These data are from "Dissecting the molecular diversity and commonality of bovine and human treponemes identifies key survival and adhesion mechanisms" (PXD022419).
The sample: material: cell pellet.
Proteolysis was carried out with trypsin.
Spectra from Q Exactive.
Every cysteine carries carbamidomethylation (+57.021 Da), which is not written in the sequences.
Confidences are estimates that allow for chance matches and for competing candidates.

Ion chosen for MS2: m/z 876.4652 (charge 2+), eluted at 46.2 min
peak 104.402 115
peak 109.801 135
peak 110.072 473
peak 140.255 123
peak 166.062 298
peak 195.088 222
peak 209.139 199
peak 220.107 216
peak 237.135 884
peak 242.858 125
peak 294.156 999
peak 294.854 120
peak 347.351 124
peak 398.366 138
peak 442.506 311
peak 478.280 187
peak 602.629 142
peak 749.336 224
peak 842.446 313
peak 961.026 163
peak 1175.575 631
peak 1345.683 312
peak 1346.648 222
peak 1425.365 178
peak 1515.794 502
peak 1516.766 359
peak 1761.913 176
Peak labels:
ion	m/z
H immonium	110.07
int(HG)	195.09
a2	209.14
b2	237.14
b3	294.16
b5	478.28
y8	842.45
y11	1175.58
y13	1345.68
y15	1515.79
Proposed sequence: VHGIAVFADTVNGQPAR
Confidence: strong, 90%
Close rivals: none found
Chemical formula: C77H122N24O23 | Mass error: +2.5 ppm | Intensity explained: 60% | Cleavages seen: 6 of 16 | From protein: Uncharacterized protein (HMPREF9195_00560, A0AA87NNN3)